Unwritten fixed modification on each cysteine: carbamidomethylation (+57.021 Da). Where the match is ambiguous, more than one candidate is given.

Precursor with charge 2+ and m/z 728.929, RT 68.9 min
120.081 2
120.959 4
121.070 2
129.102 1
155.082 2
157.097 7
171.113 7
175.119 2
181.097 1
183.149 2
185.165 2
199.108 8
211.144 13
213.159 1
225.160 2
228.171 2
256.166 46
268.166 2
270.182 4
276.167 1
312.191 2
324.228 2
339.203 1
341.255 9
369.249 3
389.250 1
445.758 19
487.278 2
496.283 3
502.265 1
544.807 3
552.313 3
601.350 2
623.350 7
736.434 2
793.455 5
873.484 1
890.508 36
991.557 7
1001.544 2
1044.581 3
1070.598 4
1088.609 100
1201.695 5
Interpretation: VGVLPTPGIAYLTR, probability 0.99
Mods: none
Molecular formula: C68H113N17O18
Share of listed intensity explained: 95%
Bonds covered: 12 of 13
Observed mass: 1455.843 Da
Residues the ladder does not order: V1-G2
Matched peaks: 129.102 is a2; 155.082 is internal PG; 157.097 is b2; 171.113 is internal GI; 175.119 is y1; 181.097 is internal PT-H2O; 183.149 is internal LP-CO; 185.165 is internal VL-CO; 199.108 is internal PT; 211.144 is internal LP; 213.159 is internal VL; 228.171 is a3; 256.166 is b3; 268.166 is internal PGI; 270.182 is internal GVL; 276.167 is y2; 312.191 is internal LPT; 339.203 is internal PGIA; 341.255 is a4; 369.249 is b4; 389.250 is y3; 445.758 is y8++; 487.278 is y9-H2O++; 496.283 is y9++; 502.265 is internal PGIAY; 544.807 is y10++; 552.313 is y4; 601.350 is y11++; 623.350 is y5; 736.434 is y6; 793.455 is y7; 873.484 is y8-NH3; 890.508 is y8; 991.557 is y9; 1070.598 is y10-H2O; 1088.609 is y10; 1201.695 is y11

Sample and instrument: Proteolysis was carried out with trypsin. Instrument: Orbitrap Exploris 480, HCD.